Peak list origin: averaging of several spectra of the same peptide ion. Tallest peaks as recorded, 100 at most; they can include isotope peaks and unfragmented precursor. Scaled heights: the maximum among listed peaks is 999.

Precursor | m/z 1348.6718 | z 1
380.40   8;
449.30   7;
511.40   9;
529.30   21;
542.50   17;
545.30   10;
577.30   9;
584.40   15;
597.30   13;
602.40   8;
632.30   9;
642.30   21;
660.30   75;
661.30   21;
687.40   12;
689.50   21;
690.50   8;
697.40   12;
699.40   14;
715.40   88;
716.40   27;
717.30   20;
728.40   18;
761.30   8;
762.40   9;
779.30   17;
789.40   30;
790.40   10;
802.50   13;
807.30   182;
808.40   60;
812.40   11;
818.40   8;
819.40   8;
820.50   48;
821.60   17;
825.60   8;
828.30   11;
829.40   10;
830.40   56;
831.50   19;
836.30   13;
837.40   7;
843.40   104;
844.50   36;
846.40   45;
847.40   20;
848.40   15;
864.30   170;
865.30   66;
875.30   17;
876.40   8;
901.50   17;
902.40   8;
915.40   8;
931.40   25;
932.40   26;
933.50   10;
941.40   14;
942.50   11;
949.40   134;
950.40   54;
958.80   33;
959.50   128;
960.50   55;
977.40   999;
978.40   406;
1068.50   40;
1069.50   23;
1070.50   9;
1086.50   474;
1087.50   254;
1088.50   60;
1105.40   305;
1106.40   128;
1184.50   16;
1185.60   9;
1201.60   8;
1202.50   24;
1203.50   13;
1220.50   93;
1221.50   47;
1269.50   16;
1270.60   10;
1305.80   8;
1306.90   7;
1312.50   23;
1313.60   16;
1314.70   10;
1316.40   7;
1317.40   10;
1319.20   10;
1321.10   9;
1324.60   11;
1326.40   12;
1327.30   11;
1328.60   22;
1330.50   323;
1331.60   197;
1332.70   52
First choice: FDHEMFGLKPK
Posterior probability: 0.99
Formula: C63H93N15O16S; Calculated monoisotopic mass: 1347.6645 Da; Source protein: Flavin-containing monooxygenase 5 (Fmo5, Q8K4C0); Location: 265-275; Organism: Rattus norvegicus; Residues the ladder does not order: F1-D2, H3-E4, M5-F6, P10-K11
Annotation: 820.50: y7 | 1086.50: y9 | 807.30: b6 | 864.30: b7 | 977.40: b8 | 1105.40: b9 | 642.30: b5-H2O | 846.40: b7-H2O | 959.50: b8-H2O | 949.40: y8 or a8 | 1330.50: parent-H2O | 808.40: b6 iso1 | 821.60: y7 iso1 | 847.40: b7-H2O iso1 | 865.30: b7 iso1 | 960.50: b8-H2O iso1 | 978.40: b8 iso1 | 1106.40: b9 iso1

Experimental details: The sample analysed here came from Rattus norvegicus. Acquired with CID fragmentation. Fragments were measured at unit resolution, so match them within 0.5 m/z.